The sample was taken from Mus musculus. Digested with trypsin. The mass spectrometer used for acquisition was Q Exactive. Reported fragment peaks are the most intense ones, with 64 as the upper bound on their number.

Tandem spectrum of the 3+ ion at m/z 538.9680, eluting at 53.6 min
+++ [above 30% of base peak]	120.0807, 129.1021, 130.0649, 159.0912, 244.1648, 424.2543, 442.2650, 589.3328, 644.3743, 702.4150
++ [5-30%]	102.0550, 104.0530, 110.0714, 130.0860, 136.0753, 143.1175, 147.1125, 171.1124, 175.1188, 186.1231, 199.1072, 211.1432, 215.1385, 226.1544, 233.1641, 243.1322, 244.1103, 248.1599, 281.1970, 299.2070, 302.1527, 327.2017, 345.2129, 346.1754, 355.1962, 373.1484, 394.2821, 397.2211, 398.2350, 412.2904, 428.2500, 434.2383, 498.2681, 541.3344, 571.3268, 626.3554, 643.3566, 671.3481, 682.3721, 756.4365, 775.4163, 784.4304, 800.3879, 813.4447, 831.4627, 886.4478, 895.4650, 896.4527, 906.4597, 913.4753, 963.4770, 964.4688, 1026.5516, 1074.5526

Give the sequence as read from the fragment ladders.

Precursor m/z 538.9680, charge 3+, neutral mass 1613.882 Da.

y ions in order from the C-terminus, measured from water plus a proton (19.018):
y1 147.1125: +128.0947 = K
y2 244.1648: +97.0523 = P
y3 345.2129: +101.0481 = T
y4 442.2650: +97.0521 = P
y5 589.3328: +147.0678 = F
y6 702.4150: +113.0822 = L/I
y7 831.4627: +129.0477 = E
y9 1074.5526: +243.0899 = a gap, perhaps D + Q, or E + N, or G + W
Taking the last y ion from MH+ leaves 540.34 = a stretch that the mass alone does not identify

From a start of one proton (1.007), the b ions read from the N-terminal end:
b2 171.1124: +170.1051 = a gap, perhaps A + V, or G + L/I
b3 299.2070: +128.0946 = K
b4 412.2904: +113.0834 = L/I
b5 541.3344: +129.0440 = E
b7 784.4304: +243.0960 = a gap, perhaps D + Q, or E + N, or G + W
b8 913.4753: +129.0449 = E
b9 1026.5516: +113.0763 = L/I

So far the sequence reads [gap 170.1051]KLE[gap 243.0960]ELFPTPK, with masses in place of the unread parts. Any L could be I.

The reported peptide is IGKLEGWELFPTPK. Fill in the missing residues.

- IG: calculated 170.106, observed 170.1051
- GW: calculated 243.101, observed 243.0960
Whole peptide: calculated 1613.882 Da, measured 1613.882.

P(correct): 99%
Identified fragments:
147.1125: y1
244.1648: y2
345.2129: y3
442.2650: y4
589.3328: y5
702.4150: y6
831.4627: y7
1074.5526: y9
171.1124: b2
299.2070: b3
412.2904: b4
541.3344: b5
784.4304: b7
913.4753: b8
1026.5516: b9
129.1021: y1-H2O
130.0860: y1-NH3
226.1544: y2-H2O
327.2017: y3-H2O
424.2543: y4-H2O
571.3268: y5-H2O
813.4447: y7-H2O
281.1970: b3-H2O
394.2821: b4-H2O
895.4650: b8-H2O
896.4527: b8-NH3
143.1175: a2
756.4365: a7
186.1231: int. GK
199.1072: int. PT
215.1385: int. LE-CO
243.1322: int. LE
346.1754: int. FPT
373.1484: int. EGW
428.2500: int. GKLE
102.0550: Imm-E
120.0807: Imm-F
159.0912: Imm-W